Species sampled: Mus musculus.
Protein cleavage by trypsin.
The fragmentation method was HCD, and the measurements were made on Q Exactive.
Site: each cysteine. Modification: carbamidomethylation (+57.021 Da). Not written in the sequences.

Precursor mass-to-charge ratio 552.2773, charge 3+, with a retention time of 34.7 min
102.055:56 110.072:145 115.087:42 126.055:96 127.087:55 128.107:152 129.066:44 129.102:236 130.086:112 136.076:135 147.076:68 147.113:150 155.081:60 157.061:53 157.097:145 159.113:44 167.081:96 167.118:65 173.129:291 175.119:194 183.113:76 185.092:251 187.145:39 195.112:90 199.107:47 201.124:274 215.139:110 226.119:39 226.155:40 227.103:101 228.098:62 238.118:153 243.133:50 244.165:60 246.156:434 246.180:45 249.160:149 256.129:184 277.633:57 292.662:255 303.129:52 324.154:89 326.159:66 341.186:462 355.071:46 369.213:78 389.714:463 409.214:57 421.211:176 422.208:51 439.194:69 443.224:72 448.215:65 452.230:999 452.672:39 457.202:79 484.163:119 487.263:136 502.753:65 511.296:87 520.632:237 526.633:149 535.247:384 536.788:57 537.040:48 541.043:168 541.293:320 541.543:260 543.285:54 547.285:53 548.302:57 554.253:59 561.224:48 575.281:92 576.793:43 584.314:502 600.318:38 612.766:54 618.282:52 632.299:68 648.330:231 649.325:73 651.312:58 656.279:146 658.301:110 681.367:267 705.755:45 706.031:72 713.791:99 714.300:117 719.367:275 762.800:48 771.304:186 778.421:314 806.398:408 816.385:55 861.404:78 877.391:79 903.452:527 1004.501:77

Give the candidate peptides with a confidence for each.
SSAGPGPPPEPPPPSQR, probability 99%

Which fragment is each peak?
102.06 is imm. E, 147.08 is a_2, 157.06 is b_2-H2O, 175.12 is y_1, 226.12 is int AGP, 228.10 is b_3-H2O, 292.66 is y_5^2, 303.13 is b_4, 324.15 is int PPE, 341.19 is y_6^2, 389.71 is y_7^2, 421.21 is int PPPE, 439.19 is b_6-H2O, 457.20 is b_6, 487.26 is y_4, 502.75 is y_9^2, 554.25 is b_7, 575.28 is int PGPPPE, 584.31 is y_5, 651.31 is b_8, 681.37 is y_6, 778.42 is y_7, 877.39 is b_10, 1004.50 is y_9

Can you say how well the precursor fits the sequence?
Taking 552.2776 as the calculated m/z, the error equals -0.6 ppm.

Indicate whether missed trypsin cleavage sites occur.
The peptide contains none.

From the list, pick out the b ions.
b4, b6, b7, b8 and b10.